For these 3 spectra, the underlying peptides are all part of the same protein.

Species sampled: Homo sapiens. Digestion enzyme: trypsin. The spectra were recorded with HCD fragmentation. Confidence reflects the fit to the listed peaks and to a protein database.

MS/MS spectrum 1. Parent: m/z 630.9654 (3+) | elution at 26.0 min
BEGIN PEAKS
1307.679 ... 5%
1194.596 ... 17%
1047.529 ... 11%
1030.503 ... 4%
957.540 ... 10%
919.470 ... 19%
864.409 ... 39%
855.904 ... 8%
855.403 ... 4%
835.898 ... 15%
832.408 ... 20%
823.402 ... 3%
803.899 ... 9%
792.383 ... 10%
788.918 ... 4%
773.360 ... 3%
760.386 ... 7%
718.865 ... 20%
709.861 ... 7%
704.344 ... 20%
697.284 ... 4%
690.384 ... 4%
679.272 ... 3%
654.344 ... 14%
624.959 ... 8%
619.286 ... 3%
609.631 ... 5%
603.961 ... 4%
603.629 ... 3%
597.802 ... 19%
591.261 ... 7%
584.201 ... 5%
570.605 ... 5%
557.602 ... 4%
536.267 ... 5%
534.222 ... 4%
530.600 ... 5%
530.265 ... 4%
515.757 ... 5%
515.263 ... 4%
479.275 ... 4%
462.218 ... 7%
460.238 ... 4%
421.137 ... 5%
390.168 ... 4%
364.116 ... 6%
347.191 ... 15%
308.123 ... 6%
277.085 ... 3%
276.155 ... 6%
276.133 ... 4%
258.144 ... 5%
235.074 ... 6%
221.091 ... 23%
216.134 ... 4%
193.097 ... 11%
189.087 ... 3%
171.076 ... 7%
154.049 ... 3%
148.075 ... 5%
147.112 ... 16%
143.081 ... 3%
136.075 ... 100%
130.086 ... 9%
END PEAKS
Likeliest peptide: YGSM(+15.99)EIFQSKLEDAEK (firm)
Ions assigned: 130.086 [y1-NH3] | 136.075 [imm(Y)] | 147.112 [y1] | 193.097 [a2] | 216.134 [int. SK] | 221.091 [b2] | 235.074 [int. SM(+15.99)] | 258.144 [y2-H2O] | 276.133 [int. FQ] | 276.155 [y2] | 277.085 [int. M(+15.99)E] | 308.123 [b3] | 347.191 [y3] | 364.116 [int. SM(+15.99)E] | 390.168 [int. M(+15.99)EI] | 421.137 [int. GSM(+15.99)E] | 460.238 [y8++] | 462.218 [y4] | 515.263 [y9-H2O++] | 515.757 [y9-NH3++] | 557.602 [y14+++] | 584.201 [b5] | 591.261 [y5] | 597.802 [y10++] | 609.631 [p-CH4SO+++] | 624.959 [p-H2O+++] | 654.344 [y11++] | 679.272 [b6-H2O] | 697.284 [b6] | 704.344 [y6] | 709.861 [y12-H2O++] | 718.865 [y12++] | 760.386 [y13-CH4SO++] | 792.383 [y13++] | 803.899 [y14-CH4SO++] | 832.408 [y15-CH4SO++] | 835.898 [y14++] | 855.403 [y15-H2O++] | 855.904 [y15-NH3++] | 864.409 [y15++] | 919.470 [y8] | 1030.503 [y9-NH3] | 1047.529 [y9] | 1194.596 [y10] | 1307.679 [y11]

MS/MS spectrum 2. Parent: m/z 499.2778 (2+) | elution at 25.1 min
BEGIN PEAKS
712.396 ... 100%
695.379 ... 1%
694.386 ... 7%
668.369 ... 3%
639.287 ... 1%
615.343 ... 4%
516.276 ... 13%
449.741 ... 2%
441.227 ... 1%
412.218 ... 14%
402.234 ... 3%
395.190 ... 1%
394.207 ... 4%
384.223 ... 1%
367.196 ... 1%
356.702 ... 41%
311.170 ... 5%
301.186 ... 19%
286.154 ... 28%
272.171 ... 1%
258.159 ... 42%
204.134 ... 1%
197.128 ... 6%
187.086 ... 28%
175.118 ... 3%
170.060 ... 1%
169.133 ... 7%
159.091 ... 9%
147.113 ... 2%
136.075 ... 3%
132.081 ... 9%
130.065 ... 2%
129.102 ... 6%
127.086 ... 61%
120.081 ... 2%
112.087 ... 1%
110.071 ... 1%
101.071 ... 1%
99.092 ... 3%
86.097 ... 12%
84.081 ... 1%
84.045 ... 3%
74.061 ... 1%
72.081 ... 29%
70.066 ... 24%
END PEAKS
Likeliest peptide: VWPVNTPGK (firm)
Ions assigned: 70.066 [imm(P)] | 72.081 [imm(V)] | 74.061 [imm(T)] | 84.081 [imm(K-NH3)] | 129.102 [y1-H2O] | 147.113 [y1] | 159.091 [imm(W)] | 169.133 [int. PV-CO] | 197.128 [int. PV] | 204.134 [y2] | 258.159 [a2] | 286.154 [b2] | 301.186 [y3] | 311.170 [int. PVN] | 356.702 [y7++] | 384.223 [y4-H2O] | 402.234 [y4] | 412.218 [int. PVNT] | 441.227 [y8-NH3++] | 449.741 [y8++] | 516.276 [y5] | 615.343 [y6] | 694.386 [y7-H2O] | 712.396 [y7]

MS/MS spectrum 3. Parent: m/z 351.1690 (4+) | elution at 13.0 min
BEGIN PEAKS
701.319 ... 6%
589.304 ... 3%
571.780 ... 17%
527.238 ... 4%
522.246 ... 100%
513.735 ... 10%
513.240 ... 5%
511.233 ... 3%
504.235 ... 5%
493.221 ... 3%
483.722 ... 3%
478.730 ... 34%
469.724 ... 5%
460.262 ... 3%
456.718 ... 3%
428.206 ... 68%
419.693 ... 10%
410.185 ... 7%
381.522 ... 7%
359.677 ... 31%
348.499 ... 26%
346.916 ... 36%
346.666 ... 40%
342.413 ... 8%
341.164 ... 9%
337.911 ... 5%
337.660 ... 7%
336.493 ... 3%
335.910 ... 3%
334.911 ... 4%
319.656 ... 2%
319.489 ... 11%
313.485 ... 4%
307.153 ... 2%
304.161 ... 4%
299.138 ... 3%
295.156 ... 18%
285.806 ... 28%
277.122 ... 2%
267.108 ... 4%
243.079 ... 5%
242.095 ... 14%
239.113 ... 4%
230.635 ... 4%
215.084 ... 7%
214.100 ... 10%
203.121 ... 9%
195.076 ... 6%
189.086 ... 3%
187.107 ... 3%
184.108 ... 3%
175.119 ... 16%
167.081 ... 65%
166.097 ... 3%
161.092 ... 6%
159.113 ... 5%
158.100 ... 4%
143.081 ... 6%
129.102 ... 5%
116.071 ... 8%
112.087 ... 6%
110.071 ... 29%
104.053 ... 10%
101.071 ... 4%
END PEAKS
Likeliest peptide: QMVSTHEERER (firm)
Ions assigned: 101.071 [a1] | 104.053 [imm(M)] | 110.071 [imm(H)] | 112.087 [imm(R-NH3)] | 159.113 [int. VS-CO] | 161.092 [int. ST-CO] | 175.119 [y1] | 187.107 [int. VS] | 189.086 [int. ST] | 230.635 [y3++] | 239.113 [int. TH] | 242.095 [b2-H2O] | 243.079 [b2-NH3] | 267.108 [int. HE] | 285.806 [y6+++] | 295.156 [y4++] | 304.161 [y2] | 319.489 [y7+++] | 341.164 [b3-H2O] | 346.666 [p-H2O++++] | 346.916 [p-H2O++++ isotope] | 348.499 [y8+++] | 359.677 [y5++] | 381.522 [y9+++] | 419.693 [y6-NH3++] | 428.206 [y6++] | 460.262 [y3] | 469.724 [y7-H2O++] | 478.730 [y7++] | 513.240 [y8-H2O++] | 513.735 [y8-NH3++] | 522.246 [y8++] | 571.780 [y9++] | 589.304 [y4] | 701.319 [y5-NH3]

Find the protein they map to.
CWF19-like protein 2 (CWF19L2, Q2TBE0).

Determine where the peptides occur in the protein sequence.
YGSMEIFQSKLEDAEK (259-274), VWPVNTPGK (557-565), QMVSTHEERER (577-587).

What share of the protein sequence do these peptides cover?
Coverage by residue: 36 of 894 (4%).